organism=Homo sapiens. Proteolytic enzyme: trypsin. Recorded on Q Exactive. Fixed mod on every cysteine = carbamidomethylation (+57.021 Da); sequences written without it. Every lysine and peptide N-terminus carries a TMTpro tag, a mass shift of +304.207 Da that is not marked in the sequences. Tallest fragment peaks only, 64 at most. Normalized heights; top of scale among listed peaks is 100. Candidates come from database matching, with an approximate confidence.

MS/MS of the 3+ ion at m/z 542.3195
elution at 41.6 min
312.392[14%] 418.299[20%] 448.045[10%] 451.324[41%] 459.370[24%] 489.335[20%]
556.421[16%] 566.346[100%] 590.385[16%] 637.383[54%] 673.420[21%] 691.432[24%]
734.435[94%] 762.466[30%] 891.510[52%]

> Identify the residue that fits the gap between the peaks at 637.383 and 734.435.
The separation is 97.052, consistent with proline (P) at residue mass 97.053.

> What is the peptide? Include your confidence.
IATTAEPADK - 0.99

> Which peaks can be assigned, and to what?
418.299 [b1], 451.324 [y1], 489.335 [b2], 566.346 [y2], 590.385 [b3], 637.383 [y3], 673.420 [b4-18], 691.432 [b4], 734.435 [y4], 762.466 [b5], 891.510 [b6]

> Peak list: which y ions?
y1, y2, y3 and y4.

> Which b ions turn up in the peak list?
b1, b2, b3, b4, b5 and b6.